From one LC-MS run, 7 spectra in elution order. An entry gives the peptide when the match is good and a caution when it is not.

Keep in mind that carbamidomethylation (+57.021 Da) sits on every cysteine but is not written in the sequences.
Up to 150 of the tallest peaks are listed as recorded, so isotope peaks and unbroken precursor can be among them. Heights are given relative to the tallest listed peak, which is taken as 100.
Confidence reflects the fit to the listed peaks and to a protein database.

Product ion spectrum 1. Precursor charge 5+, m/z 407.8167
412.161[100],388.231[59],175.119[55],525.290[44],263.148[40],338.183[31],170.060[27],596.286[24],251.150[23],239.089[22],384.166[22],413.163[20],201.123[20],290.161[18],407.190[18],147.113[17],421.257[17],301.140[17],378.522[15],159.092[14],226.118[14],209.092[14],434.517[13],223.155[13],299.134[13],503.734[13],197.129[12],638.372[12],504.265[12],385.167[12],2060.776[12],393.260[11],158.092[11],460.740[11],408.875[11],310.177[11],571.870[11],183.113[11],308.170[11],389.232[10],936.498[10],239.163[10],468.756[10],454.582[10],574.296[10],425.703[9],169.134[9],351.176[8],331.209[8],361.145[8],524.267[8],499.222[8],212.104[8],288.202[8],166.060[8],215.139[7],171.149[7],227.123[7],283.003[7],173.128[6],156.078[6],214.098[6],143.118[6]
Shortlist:
#1 EYHLAINKEPNSLHGGVR selected as M+1: 0.90
Modified residues: none; Explained intensity: 54%
Annotation: y1 at 175.12; y3 at 331.21; y4 at 388.23; y5 at 525.29; y5^2 at 263.15; y6 at 638.37; y9 at 936.50; y9^2 at 468.76; y1-17 at 158.09; y10-18^2 at 524.27; b3-18 at 412.16; b5-18 at 596.29; internal-SL-28 at 173.13; internal-SL-18 at 183.11; internal-SL at 201.12; internal-PN at 212.10; internal-HL-28 at 223.16; internal-HL at 251.15; internal-PNS at 299.13; internal-LHG at 308.17; internal-SLH at 338.18; internal-HGGV at 351.18; y4 isotope at 389.23; b3-18 isotope at 413.16

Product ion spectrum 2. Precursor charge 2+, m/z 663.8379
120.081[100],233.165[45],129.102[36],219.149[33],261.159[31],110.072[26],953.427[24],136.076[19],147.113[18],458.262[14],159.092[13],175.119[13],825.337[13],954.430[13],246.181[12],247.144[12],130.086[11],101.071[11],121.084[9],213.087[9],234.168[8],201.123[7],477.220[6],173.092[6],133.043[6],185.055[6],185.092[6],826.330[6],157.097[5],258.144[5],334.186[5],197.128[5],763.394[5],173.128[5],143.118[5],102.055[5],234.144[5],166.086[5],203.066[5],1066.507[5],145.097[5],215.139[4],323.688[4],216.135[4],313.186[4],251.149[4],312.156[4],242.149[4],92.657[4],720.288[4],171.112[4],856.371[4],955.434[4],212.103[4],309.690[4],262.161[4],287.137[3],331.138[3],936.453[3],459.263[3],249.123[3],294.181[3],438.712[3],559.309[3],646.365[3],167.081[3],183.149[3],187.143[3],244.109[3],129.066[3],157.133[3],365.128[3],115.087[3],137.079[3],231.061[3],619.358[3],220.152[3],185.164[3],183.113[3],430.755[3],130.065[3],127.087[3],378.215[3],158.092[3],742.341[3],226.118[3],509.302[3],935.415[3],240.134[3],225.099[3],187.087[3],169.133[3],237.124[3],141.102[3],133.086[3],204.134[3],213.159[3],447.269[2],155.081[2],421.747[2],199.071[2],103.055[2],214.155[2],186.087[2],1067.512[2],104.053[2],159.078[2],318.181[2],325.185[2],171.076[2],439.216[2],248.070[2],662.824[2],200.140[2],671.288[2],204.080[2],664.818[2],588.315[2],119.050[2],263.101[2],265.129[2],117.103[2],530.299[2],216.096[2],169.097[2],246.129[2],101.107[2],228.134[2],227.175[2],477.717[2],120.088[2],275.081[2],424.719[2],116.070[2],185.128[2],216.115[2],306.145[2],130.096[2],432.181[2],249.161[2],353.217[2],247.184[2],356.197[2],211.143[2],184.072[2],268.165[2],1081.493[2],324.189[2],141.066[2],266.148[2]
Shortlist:
#1 FLIPNASQAESK with a sodium ion in place of a proton (+21.982 Da); the site is not settled: 0.90
Annotation: y1 at 147.11; y2 at 234.14; y6 at 671.29; y7 at 742.34; y8 at 856.37; y9 at 953.43; y9^2 at 477.22; y10 at 1066.51; b2 at 261.16; y1-18 at 129.10; y1-17 at 130.09; y2-18 at 216.14; y9-18 at 935.42; a2 at 233.17; internal-ASQ at 287.14; internal-IPN at 325.19; imm. Q at 101.07; imm. K at 101.11; imm. F at 120.08; imm. F isotope at 121.08; a2 isotope at 234.17; b2 isotope at 262.16; y9^2 isotope at 477.72; y9 isotope at 954.43; y9 2nd isotope at 955.43; y10 isotope at 1067.51

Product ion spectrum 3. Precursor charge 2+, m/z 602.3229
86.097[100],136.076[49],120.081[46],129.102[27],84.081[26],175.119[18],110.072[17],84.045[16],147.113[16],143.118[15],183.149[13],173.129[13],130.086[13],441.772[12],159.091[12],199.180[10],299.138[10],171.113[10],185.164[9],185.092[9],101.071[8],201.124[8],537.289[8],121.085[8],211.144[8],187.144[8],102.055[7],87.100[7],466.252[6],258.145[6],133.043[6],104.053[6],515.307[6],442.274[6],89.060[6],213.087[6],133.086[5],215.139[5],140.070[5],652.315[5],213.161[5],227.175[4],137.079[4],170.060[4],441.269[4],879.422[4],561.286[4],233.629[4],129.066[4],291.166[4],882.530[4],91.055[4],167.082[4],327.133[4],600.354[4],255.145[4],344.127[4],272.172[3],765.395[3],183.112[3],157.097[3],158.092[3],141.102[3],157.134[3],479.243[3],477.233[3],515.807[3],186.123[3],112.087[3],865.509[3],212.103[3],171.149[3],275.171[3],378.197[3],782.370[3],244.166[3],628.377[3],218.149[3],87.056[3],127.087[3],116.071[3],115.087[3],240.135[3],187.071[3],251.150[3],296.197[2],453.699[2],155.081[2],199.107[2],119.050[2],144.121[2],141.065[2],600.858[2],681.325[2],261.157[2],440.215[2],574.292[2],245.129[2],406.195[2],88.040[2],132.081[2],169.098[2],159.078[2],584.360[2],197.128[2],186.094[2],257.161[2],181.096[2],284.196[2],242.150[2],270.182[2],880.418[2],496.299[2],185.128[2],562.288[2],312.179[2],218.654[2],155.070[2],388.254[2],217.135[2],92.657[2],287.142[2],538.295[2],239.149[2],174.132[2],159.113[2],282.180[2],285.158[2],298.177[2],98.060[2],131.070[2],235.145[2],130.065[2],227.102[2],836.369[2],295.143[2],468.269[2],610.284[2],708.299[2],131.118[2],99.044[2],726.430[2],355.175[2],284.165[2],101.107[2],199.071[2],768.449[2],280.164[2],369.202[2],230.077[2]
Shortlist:
#1 IPLPTAMTSGSK selected as M+1: 0.70
Annotation: y1 at 147.11; y3 at 291.17; y4 at 378.20; y5 at 479.24; y6 at 610.28; y7 at 681.33; y8 at 782.37; y9 at 879.42; y9^2 at 440.22; b2 at 211.14; y1-18 at 129.10; y1-17 at 130.09; a2 at 183.15; imm. K-17 at 84.08; imm. L/I at 86.10; imm. K at 101.11; imm. M at 104.05; imm. L/I isotope at 87.10; y9 isotope at 880.42

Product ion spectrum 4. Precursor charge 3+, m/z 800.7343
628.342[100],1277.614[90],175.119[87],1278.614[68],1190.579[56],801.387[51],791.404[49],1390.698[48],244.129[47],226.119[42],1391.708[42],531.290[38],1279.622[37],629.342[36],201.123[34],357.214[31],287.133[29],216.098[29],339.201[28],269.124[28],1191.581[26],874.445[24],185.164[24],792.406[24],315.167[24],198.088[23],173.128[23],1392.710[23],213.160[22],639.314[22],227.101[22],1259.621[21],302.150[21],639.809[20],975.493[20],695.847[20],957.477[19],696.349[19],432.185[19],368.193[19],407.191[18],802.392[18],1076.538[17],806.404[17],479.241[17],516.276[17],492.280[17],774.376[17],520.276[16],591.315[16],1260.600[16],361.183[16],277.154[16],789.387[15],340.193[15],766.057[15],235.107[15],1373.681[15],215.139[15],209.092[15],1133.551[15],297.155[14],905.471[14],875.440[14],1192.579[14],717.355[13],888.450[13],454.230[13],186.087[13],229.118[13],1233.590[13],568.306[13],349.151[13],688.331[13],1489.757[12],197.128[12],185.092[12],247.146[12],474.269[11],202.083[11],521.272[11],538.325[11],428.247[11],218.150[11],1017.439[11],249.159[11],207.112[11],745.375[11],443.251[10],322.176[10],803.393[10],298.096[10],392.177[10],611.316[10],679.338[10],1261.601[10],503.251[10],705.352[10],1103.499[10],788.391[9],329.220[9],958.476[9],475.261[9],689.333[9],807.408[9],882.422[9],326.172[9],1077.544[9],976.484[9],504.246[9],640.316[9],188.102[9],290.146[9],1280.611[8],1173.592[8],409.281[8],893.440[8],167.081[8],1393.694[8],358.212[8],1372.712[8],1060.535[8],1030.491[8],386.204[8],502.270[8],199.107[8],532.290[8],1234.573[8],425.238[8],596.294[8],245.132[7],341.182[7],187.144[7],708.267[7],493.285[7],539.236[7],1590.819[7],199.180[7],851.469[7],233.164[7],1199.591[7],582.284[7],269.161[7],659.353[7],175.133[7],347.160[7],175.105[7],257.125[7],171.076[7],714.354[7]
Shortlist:
#1 LVSGEPGGAVTIQCHYAPSSVNR selected as M+1: 0.40
Annotation: y1 at 175.12; y4 at 475.26; y6 at 659.35; y8 at 893.44; y18^2 at 957.48; b2 at 213.16; b4 at 357.21; b4-18 at 339.20; b8-18 at 679.34; a2 at 185.16; a4 at 329.22

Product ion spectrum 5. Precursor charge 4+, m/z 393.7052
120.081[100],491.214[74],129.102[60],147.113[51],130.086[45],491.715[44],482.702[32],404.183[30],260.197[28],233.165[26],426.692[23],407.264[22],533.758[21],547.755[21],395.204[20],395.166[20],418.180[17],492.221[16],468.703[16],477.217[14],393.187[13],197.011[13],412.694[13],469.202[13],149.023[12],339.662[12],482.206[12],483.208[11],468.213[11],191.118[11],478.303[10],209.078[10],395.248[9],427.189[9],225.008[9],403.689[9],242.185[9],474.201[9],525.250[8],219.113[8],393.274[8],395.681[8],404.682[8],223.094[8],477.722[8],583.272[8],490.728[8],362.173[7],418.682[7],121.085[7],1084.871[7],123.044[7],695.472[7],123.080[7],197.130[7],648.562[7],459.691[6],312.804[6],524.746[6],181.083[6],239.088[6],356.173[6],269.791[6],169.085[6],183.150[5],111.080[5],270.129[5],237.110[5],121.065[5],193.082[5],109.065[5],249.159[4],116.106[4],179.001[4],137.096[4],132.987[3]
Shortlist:
#1 KVESLQEEIAFLK plus a calcium ion in place of two protons (+37.947 Da), site not determined: 0.90
Annotation: y1 at 147.11; y2 at 260.20; y3 at 407.26; y4 at 478.30; b6^2 at 362.17; b7^2 at 426.69; b8^2 at 491.21; b9^2 at 547.76; b10^2 at 583.27; y1-18 at 129.10; y1-17 at 130.09; y2-18 at 242.19; b7-17^2 at 418.18; b8-18^2 at 482.21; b8-17^2 at 482.70; internal-AF-28 at 191.12; internal-AF at 219.11; imm. F at 120.08; imm. F isotope at 121.09; b7-17^2 isotope at 418.68; b8-17^2 isotope at 483.21; b8^2 isotope at 491.72; b8^2 2nd isotope at 492.22

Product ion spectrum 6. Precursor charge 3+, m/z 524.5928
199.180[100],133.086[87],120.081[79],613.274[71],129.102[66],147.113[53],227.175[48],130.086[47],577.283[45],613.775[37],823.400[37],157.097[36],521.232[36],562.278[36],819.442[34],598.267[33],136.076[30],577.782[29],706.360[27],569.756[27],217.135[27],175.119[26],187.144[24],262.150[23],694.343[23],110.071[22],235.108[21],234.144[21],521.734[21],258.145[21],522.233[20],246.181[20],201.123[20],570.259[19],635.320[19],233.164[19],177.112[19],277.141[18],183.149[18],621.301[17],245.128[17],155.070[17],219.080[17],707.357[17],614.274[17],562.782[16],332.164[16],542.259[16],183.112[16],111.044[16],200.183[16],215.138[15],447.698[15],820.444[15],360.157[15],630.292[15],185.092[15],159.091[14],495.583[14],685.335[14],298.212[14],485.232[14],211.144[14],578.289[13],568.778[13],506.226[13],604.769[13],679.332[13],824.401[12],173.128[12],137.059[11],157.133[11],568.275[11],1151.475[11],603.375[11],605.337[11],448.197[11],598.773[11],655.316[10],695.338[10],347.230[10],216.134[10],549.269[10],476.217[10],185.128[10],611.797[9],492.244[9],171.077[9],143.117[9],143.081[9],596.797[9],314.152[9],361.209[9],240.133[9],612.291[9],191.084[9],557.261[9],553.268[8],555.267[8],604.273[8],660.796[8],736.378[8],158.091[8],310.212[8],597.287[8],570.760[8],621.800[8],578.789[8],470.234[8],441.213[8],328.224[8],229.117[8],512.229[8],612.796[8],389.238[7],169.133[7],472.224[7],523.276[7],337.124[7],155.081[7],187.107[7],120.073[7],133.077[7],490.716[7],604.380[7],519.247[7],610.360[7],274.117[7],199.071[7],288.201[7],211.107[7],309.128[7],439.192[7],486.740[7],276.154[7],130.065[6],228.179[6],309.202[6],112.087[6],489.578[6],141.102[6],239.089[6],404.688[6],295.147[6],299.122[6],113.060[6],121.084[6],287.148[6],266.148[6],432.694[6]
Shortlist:
#1 SPFSVAVSPSLDLSK, carrying a calcium ion in place of two protons (+37.947 Da) at an undetermined site: 0.90
Annotation: y1 at 147.11; y2 at 234.14; y3 at 347.23; y9^2 at 492.24; y11^2 at 577.28; y13^2 at 694.34; y14^3 at 495.58; b2 at 185.09; b3 at 332.16; y1-18 at 129.10; y1-17 at 130.09; y2-18 at 216.13; y10-17^2 at 519.25; y11-17^2 at 568.78; y12-18^2 at 611.80; y12-17^2 at 612.29; y13-18^2 at 685.34; b3-18 at 314.15; a2 at 157.10; internal-SVA-18 at 240.13; internal-SVA at 258.15; imm. F at 120.08; imm. F isotope at 121.08; y11^2 isotope at 577.78; y11^2 2nd isotope at 578.29; y11^2 3rd isotope at 578.79; y12-17^2 isotope at 612.80

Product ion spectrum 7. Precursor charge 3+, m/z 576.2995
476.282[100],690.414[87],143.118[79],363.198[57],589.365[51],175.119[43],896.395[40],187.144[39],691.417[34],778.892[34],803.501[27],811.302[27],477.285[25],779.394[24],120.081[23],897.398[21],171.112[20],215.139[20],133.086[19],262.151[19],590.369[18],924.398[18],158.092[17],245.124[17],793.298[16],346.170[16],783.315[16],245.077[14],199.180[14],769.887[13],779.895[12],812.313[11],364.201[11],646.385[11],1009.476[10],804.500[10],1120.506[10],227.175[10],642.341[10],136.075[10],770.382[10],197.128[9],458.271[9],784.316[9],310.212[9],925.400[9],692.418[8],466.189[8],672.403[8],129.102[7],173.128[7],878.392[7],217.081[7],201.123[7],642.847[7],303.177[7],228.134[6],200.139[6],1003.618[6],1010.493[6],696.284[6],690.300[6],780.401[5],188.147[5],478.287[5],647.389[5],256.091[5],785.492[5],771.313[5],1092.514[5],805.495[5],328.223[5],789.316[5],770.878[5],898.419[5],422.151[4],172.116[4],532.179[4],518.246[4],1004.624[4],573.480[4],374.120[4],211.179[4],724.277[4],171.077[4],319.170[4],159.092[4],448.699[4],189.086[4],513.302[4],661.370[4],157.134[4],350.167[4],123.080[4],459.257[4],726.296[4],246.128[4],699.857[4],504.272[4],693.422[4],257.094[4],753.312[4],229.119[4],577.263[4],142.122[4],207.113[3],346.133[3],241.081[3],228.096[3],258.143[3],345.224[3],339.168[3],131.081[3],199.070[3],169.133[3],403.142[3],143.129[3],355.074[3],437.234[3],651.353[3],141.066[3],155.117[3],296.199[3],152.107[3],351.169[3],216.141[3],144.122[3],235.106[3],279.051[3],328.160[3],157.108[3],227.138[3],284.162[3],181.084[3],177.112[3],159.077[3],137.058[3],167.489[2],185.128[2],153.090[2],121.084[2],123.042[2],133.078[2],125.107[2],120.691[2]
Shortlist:
#1 GLGTDEESILTLLTSR plus a sodium ion in place of a proton (+21.982 Da), site not determined: 0.90
Annotation: y1 at 175.12; y2 at 262.15; y3 at 363.20; y4 at 476.28; y5 at 589.37; y6 at 690.41; y7 at 803.50; y9 at 1003.62; y11^2 at 642.34; y12^2 at 699.86; y14^2 at 778.89; b2 at 171.11; b3 at 228.13; b7 at 724.28; b8 at 811.30; b9 at 924.40; y1-18 at 157.11; y1-17 at 158.09; y2-17 at 245.12; y3-17 at 346.17; y4-18 at 458.27; y4-17 at 459.26; y6-18 at 672.40; y7-18 at 785.49; y14-18^2 at 769.89; b8-18 at 793.30; b11-18 at 1120.51; a2 at 143.12; a3 at 200.14; a7 at 696.28; a8 at 783.32; a9 at 896.40; internal-GT-28 at 131.08; internal-GT-18 at 141.07; internal-GT at 159.08; internal-TS-18 at 171.08; internal-SI-28 at 173.13; internal-LT-28 at 187.14; internal-TS at 189.09; internal-LT-18 at 197.13; internal-TD-18 at 199.07; internal-IL-28 at 199.18; internal-SI at 201.12; internal-LT at 215.14; internal-TD at 217.08; internal-IL at 227.18; internal-ILT-18 at 310.21; internal-ILT at 328.22; a2 isotope at 144.12; b2 isotope at 172.12; internal-LT-28 isotope at 188.15; internal-LT isotope at 216.14; y2-17 isotope at 246.13; y3 isotope at 364.20; y4 isotope at 477.29; y4 2nd isotope at 478.29; y5 isotope at 590.37; y11^2 isotope at 642.85; y6 isotope at 691.42; y6 2nd isotope at 692.42; y6 3rd isotope at 693.42; y14-18^2 isotope at 770.38; y14-18^2 2nd isotope at 770.88; y14^2 isotope at 779.39; y14^2 2nd isotope at 779.90; y14^2 3rd isotope at 780.40; a8 isotope at 784.32; y7 isotope at 804.50; a9 isotope at 897.40; b9 isotope at 925.40; y9 isotope at 1004.62

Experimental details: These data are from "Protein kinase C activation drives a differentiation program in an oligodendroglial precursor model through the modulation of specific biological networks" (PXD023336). The sample was taken from Homo sapiens. Sample conditions: strain: MO3.13 oligodendroglial cell line; material: cells; treatment: untreated control; medium: DMEM high glucose with 10% FBS. Protease: trypsin. Note that the data were acquired on Q Exactive with HCD fragmentation.